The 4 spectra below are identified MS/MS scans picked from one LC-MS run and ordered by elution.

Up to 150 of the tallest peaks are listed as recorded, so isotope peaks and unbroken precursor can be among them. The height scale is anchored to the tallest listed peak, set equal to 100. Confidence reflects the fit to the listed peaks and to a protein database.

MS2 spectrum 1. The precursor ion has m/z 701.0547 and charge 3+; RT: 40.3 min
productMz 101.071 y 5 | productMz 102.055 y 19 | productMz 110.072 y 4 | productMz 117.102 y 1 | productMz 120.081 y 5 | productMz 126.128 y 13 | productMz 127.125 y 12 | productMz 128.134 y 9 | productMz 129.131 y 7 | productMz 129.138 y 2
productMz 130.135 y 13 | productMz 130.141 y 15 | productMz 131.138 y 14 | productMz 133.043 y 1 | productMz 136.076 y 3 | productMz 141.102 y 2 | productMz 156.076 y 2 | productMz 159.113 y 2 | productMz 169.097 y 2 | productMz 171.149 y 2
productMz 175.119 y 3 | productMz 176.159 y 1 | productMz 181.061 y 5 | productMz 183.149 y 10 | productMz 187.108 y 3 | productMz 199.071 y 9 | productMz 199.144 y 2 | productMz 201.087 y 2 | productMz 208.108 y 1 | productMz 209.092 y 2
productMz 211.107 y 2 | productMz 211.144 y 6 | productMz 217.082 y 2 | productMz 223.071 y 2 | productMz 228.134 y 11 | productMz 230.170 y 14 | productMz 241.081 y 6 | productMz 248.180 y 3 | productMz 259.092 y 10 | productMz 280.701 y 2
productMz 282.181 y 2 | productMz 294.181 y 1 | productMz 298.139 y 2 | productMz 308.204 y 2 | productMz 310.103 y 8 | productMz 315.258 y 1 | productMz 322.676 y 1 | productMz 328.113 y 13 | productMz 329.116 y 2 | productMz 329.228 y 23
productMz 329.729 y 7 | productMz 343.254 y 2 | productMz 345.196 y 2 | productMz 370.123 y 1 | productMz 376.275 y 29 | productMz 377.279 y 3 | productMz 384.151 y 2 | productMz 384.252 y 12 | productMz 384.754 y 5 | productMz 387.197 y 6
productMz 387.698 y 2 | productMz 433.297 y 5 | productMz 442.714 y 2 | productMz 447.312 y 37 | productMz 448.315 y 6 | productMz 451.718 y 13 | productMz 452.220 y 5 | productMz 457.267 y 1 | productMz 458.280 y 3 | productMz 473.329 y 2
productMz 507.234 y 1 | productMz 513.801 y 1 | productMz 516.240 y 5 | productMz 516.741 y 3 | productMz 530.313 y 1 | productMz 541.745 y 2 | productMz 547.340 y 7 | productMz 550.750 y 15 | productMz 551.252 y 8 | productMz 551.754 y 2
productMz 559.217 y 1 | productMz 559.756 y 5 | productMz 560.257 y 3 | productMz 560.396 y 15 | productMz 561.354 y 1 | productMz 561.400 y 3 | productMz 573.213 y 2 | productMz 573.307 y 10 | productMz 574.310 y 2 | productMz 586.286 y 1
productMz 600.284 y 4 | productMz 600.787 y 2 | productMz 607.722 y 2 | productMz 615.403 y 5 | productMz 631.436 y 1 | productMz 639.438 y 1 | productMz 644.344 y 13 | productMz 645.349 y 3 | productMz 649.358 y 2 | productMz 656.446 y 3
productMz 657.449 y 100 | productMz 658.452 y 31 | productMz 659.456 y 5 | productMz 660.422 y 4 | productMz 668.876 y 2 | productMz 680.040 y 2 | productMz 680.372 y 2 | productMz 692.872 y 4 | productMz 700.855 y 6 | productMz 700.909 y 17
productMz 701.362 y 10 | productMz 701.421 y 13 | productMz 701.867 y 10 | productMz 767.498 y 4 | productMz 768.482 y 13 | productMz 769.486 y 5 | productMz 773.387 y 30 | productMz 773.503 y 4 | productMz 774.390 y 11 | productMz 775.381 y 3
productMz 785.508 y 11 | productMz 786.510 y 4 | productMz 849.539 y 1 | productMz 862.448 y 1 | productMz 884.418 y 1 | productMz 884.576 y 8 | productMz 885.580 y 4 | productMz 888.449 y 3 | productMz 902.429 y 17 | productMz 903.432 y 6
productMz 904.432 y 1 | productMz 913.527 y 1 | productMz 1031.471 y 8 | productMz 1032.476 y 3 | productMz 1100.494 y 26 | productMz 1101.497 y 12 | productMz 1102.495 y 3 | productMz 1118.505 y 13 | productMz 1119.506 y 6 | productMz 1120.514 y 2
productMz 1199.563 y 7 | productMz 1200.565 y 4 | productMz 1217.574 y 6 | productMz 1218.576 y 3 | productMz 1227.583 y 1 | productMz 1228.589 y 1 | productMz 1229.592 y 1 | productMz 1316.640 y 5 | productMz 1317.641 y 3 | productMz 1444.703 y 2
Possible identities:
#1 [TMT6plex]-DLN[Deamidated]AEEESVVQPLAK[TMT6plex] 99%
Fragment matches:
mz,ion
376.275,y1
447.312,y2
560.396,y3
280.701,y3²⁺
657.449,y4
329.228,y4²⁺
785.508,y5
884.576,y6
345.196,b1
458.280,b2
573.307,b3
644.344,b4
773.387,b5
902.429,b6
1031.471,b7
1118.505,b8
1217.574,b9
1316.640,b10
1444.703,b11
639.438,y4-H2O
768.482,y5-NH3
884.418,b6-H2O
1100.494,b8-H2O
1199.563,b9-H2O
159.113,internal SV-CO
169.097,internal SV-H2O
171.149,internal VV-CO
183.149,internal PL-CO
187.108,internal SV
199.071,internal ES-H2O
199.144,internal VV
201.087,internal AE
211.144,internal PL
217.082,internal ES
228.134,internal VQ
241.081,internal EE-H2O
259.092,internal EE
282.181,internal PLA
101.071,imm Q
102.055,imm E
230.170,whole tag
126.128,tag reporter
127.125,tag reporter
128.134,tag reporter
129.131,tag reporter
129.138,tag reporter
130.135,tag reporter
130.141,tag reporter
131.138,tag reporter
329.729,y4²⁺ M+1
377.279,y1 M+1
448.315,y2 M+1
561.400,y3 M+1
574.310,b3 M+1
645.349,b4 M+1
658.452,y4 M+1
659.456,y4 M+2
769.486,y5-NH3 M+1
774.390,b5 M+1
786.510,y5 M+1
885.580,y6 M+1
903.432,b6 M+1
904.432,b6 M+2
1032.476,b7 M+1
1101.497,b8-H2O M+1
1102.495,b8-H2O M+2
1119.506,b8 M+1
1120.514,b8 M+2
1200.565,b9-H2O M+1
1218.576,b9 M+1
1317.641,b10 M+1

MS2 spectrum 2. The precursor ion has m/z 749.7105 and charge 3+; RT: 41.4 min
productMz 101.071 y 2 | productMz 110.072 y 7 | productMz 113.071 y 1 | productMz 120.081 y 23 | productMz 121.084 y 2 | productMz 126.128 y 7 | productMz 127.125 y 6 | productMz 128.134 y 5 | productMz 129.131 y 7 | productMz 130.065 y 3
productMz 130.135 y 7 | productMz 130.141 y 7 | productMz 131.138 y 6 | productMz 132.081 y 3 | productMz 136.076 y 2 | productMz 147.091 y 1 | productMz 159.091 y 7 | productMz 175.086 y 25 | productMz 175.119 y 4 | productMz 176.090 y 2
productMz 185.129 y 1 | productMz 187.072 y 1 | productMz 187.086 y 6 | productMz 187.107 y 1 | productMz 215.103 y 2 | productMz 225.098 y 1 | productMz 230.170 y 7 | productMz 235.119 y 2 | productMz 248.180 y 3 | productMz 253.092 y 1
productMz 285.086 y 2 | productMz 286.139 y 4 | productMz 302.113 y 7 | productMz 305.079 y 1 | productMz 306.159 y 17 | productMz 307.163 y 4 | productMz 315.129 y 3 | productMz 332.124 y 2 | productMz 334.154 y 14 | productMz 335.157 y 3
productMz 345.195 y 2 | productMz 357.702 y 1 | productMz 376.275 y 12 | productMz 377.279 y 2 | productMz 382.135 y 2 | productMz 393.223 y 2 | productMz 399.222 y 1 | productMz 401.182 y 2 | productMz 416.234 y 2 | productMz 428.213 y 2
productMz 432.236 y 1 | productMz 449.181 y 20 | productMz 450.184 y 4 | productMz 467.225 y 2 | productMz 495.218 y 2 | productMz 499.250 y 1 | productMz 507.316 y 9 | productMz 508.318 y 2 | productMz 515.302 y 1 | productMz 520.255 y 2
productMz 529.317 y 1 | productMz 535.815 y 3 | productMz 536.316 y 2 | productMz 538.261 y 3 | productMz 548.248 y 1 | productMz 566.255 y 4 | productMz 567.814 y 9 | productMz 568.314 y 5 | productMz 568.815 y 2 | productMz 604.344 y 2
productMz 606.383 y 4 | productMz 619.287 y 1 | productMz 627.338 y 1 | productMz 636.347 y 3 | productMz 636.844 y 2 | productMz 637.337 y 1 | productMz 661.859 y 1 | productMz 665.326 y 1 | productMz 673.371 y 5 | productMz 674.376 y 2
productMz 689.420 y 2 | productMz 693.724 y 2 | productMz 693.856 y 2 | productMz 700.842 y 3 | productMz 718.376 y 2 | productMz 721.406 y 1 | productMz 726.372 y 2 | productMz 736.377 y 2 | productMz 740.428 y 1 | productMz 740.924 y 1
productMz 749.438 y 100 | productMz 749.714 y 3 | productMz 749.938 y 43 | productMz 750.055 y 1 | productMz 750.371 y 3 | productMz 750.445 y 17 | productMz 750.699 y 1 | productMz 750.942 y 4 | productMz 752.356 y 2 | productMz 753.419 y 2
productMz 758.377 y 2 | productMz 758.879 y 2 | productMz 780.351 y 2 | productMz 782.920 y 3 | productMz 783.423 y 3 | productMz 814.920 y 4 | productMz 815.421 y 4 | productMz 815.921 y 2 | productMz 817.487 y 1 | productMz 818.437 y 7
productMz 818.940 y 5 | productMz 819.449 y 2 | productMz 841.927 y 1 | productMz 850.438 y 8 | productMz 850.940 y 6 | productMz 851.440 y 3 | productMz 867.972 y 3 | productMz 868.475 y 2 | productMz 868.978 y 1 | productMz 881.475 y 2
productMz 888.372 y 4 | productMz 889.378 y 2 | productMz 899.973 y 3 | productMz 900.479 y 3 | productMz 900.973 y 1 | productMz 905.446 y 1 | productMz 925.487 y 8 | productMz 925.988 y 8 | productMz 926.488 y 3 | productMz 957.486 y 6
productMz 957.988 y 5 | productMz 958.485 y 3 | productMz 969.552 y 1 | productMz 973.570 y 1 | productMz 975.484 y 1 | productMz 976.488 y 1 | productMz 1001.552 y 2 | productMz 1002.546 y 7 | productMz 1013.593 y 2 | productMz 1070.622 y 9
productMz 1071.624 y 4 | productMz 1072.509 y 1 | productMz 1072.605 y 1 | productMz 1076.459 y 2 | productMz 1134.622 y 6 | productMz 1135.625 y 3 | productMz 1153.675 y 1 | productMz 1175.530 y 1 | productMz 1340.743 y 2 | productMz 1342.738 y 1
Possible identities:
#1 FWDVALEDHPGVQM[Oxidation]VMK[TMT6plex] 99%
Fragment matches:
mz,ion
376.275,y1
507.316,y2
606.383,y3
753.419,y4
881.475,y5
1134.622,y8
567.814,y8²⁺
636.347,y9²⁺
693.856,y10²⁺
758.377,y11²⁺
814.920,y12²⁺
850.438,y13²⁺
899.973,y14²⁺
957.486,y15²⁺
334.154,b2
449.181,b3
548.248,b4
619.287,b5
689.420,y4-CH4SO
973.570,y7-CH4SO
1070.622,y8-CH4SO
535.815,y8-CH4SO²⁺
604.344,y9-CH4SO²⁺
661.859,y10-CH4SO²⁺
782.920,y12-CH4SO²⁺
818.437,y13-CH4SO²⁺
841.927,y13-NH3²⁺
867.972,y14-CH4SO²⁺
925.487,y15-CH4SO²⁺
306.159,a2
520.255,a4
749.714,precursor³⁺
185.129,internal AL
187.107,internal DV-CO
215.103,internal DV
225.098,internal DH-CO
235.119,internal HP
253.092,internal DH
286.139,internal DVA
302.113,internal WD
382.135,internal EDH
399.222,internal DVAL
401.182,internal WDV
495.218,internal LEDH
101.071,imm Q
110.072,imm H
120.081,imm F
159.091,imm W
230.170,whole tag
126.128,tag reporter
127.125,tag reporter
128.134,tag reporter
129.131,tag reporter
130.135,tag reporter
130.141,tag reporter
131.138,tag reporter
121.084,imm F M+1
307.163,a2 M+1
335.157,b2 M+1
377.279,y1 M+1
450.184,b3 M+1
508.318,y2 M+1
536.316,y8-CH4SO²⁺ M+1
568.314,y8²⁺ M+1
568.815,y8²⁺ M+2
636.844,y9²⁺ M+1
758.879,y11²⁺ M+1
783.423,y12-CH4SO²⁺ M+1
815.421,y12²⁺ M+1
815.921,y12²⁺ M+2
818.940,y13-CH4SO²⁺ M+1
819.449,y13-CH4SO²⁺ M+2
850.940,y13²⁺ M+1
851.440,y13²⁺ M+2
868.475,y14-CH4SO²⁺ M+1
868.978,y14-CH4SO²⁺ M+2
900.479,y14²⁺ M+1
900.973,y14²⁺ M+2
925.988,y15-CH4SO²⁺ M+1
926.488,y15-CH4SO²⁺ M+2
957.988,y15²⁺ M+1
958.485,y15²⁺ M+2
1071.624,y8-CH4SO M+1
1135.625,y8 M+1

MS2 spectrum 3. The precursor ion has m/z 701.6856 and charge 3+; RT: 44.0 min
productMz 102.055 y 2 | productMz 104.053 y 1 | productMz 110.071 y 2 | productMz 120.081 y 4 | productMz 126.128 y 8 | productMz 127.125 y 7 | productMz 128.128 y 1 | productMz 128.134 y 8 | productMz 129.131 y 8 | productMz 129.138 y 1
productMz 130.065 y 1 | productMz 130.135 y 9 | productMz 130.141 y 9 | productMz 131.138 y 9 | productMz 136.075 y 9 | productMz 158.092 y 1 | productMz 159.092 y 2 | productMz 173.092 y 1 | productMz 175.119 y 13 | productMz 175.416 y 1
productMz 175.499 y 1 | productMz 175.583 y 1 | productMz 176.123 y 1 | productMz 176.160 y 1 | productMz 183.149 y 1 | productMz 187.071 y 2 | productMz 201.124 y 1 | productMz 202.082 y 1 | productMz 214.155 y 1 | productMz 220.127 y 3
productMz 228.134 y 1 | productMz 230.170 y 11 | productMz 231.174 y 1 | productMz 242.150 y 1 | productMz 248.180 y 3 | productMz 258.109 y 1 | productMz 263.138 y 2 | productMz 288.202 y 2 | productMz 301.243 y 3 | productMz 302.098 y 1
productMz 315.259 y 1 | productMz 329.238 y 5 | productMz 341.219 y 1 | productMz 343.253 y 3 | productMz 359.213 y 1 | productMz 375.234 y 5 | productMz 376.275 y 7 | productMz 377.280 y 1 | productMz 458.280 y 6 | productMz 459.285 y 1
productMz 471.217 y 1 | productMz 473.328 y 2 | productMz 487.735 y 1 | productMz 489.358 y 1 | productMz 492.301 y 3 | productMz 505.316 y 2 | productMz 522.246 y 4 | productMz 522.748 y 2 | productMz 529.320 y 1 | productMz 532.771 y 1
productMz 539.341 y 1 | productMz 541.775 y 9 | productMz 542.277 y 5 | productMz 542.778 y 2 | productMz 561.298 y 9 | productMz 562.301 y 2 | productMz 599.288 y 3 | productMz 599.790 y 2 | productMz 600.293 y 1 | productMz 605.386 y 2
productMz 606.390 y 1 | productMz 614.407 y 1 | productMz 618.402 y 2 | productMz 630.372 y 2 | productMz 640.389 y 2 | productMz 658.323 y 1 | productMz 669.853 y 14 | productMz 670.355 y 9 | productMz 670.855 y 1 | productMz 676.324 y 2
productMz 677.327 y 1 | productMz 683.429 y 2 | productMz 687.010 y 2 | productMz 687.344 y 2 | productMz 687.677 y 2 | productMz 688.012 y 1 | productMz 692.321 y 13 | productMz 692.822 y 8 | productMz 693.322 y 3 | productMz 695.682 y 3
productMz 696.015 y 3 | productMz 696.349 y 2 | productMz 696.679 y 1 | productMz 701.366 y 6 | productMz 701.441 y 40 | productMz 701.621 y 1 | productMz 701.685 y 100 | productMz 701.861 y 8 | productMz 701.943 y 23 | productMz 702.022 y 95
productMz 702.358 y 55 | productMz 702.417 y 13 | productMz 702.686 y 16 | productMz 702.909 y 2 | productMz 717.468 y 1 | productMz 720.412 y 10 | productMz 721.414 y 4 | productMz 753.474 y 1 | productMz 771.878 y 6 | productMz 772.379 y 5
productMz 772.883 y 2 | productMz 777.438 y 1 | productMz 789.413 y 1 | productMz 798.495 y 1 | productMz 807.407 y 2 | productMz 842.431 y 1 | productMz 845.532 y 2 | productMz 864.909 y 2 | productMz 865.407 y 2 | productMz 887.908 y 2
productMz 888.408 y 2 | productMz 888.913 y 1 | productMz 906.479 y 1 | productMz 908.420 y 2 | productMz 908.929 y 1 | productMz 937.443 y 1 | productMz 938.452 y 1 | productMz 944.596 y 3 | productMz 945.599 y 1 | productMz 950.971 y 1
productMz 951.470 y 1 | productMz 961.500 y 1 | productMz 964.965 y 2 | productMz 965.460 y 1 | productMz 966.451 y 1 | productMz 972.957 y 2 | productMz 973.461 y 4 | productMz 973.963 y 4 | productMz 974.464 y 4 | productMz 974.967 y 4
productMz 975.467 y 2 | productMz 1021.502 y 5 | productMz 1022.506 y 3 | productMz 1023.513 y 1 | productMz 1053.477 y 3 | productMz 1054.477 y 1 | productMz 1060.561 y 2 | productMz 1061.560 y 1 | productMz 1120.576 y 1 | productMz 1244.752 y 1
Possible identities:
#1 [TMT6plex]-VYIDGEDVTALDGESLR with a sodium ion in place of a proton (+21.982 Da) (unlocalised) 90%
Fragment matches:
mz,ion
175.119,y1
288.202,y2
375.234,y3
561.298,y5
676.324,y6
789.413,y7
961.500,y9
1060.561,y10
599.288,y11²⁺
692.321,y13²⁺
887.908,y16²⁺
329.238,b1
492.301,b2
605.386,b3
720.412,b4
777.438,b5
906.479,b6
158.092,y1-NH3
842.431,y8-H2O
301.243,a1
695.682,precursor-H2O³⁺
701.685,precursor³⁺
302.098,internal DGE
102.055,imm E
136.075,imm Y
230.170,whole tag
126.128,tag reporter
127.125,tag reporter
128.128,tag reporter
128.134,tag reporter
129.131,tag reporter
129.138,tag reporter
130.135,tag reporter
130.141,tag reporter
131.138,tag reporter
231.174,whole tag M+1
562.301,y5 M+1
599.790,y11²⁺ M+1
600.293,y11²⁺ M+2
606.390,b3 M+1
677.327,y6 M+1
692.822,y13²⁺ M+1
693.322,y13²⁺ M+2
696.015,precursor-H2O³⁺ M+1
696.349,precursor-H2O³⁺ M+2
696.679,precursor-H2O³⁺ M+3
702.022,precursor³⁺ M+1
702.358,precursor³⁺ M+2
702.686,precursor³⁺ M+3
721.414,b4 M+1
888.408,y16²⁺ M+1
888.913,y16²⁺ M+2
1061.560,y10 M+1

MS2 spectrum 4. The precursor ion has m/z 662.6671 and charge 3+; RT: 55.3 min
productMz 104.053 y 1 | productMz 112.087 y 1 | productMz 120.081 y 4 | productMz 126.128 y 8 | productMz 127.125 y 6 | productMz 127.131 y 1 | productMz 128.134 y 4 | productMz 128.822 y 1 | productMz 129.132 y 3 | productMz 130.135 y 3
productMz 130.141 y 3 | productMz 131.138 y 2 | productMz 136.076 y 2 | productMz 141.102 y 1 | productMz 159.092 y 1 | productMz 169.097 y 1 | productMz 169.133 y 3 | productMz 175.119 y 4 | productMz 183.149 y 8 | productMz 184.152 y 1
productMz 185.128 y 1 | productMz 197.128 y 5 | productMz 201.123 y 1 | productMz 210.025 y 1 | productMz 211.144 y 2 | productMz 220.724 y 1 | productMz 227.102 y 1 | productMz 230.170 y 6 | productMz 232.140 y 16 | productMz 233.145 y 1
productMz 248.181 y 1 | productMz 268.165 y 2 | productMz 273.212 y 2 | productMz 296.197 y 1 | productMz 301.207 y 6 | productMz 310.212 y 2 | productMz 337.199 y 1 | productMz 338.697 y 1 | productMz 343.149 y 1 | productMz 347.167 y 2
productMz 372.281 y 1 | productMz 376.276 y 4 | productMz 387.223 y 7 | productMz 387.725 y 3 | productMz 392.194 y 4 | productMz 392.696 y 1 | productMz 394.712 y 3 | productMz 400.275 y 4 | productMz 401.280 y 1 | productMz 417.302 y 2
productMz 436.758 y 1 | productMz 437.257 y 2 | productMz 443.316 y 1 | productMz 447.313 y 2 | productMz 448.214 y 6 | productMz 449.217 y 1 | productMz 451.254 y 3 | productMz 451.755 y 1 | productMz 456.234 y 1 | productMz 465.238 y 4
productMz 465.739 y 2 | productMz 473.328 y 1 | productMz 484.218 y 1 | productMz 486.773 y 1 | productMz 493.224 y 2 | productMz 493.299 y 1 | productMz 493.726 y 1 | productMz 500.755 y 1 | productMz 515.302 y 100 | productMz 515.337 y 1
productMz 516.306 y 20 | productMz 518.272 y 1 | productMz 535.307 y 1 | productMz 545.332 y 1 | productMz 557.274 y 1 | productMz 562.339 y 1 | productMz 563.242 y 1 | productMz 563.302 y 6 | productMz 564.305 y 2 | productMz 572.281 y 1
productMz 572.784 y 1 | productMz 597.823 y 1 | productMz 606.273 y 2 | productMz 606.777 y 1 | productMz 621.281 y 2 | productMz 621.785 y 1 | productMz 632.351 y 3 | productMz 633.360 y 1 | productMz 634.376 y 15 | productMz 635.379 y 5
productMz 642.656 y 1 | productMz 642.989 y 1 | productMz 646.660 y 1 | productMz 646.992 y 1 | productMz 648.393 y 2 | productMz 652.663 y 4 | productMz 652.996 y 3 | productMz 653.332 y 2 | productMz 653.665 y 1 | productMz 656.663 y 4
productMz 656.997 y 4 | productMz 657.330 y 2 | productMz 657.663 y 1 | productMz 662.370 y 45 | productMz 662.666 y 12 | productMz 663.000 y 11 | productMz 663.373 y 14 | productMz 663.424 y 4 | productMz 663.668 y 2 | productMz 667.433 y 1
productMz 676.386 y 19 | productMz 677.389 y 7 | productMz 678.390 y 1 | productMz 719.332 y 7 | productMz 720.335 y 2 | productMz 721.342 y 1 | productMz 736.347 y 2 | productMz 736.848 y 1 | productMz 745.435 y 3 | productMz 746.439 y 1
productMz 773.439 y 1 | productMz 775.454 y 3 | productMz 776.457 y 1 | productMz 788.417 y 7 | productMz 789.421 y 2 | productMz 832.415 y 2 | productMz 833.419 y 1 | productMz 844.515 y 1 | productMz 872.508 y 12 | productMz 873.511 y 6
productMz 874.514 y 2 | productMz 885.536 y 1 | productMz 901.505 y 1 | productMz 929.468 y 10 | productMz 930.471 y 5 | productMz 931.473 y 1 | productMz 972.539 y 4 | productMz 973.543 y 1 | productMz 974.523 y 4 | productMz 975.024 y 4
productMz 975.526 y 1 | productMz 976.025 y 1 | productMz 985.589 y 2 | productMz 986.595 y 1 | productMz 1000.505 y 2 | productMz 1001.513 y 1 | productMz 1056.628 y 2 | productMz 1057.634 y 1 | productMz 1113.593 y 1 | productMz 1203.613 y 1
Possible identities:
#1 [TMT6plex]-AVDFLPESDIPNVFR with a calcium ion in place of two protons (+37.947 Da); the site is not settled 90%
Fragment matches:
mz,ion
175.119,y1
632.351,y5
745.435,y6
493.224,y8²⁺
606.273,y10²⁺
736.347,y12²⁺
301.207,b1
400.275,b2
515.302,b3
775.454,b5
872.508,b6
518.272,y4-NH3
484.218,y8-H2O²⁺
273.212,a1
372.281,a2
844.515,a6
656.663,precursor-H2O³⁺
662.666,precursor³⁺
183.149,internal LP-CO
211.144,internal LP
227.102,internal PE
112.087,imm R-NH3
120.081,imm F
230.170,whole tag
126.128,tag reporter
127.125,tag reporter
127.131,tag reporter
128.134,tag reporter
129.132,tag reporter
130.135,tag reporter
130.141,tag reporter
131.138,tag reporter
184.152,internal LP-CO M+1
401.280,b2 M+1
493.726,y8²⁺ M+1
516.306,b3 M+1
606.777,y10²⁺ M+1
633.360,y5 M+1
656.997,precursor-H2O³⁺ M+1
657.330,precursor-H2O³⁺ M+2
657.663,precursor-H2O³⁺ M+3
663.000,precursor³⁺ M+1
736.848,y12²⁺ M+1
746.439,y6 M+1
776.457,b5 M+1
873.511,b6 M+1
874.514,b6 M+2

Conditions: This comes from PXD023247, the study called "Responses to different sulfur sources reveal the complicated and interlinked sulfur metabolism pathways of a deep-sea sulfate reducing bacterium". Source species: Oceanidesulfovibrio marinus. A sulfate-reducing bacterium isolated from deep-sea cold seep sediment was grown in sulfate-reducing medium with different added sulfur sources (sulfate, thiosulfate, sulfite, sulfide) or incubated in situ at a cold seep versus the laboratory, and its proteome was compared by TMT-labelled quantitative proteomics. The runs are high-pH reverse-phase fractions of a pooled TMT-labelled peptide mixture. Sample conditions: run type: fraction series; strain: CS1; material: cells. Cleaved with trypsin. Fragmentation was carried out by HCD, with Q Exactive Plus as the instrument.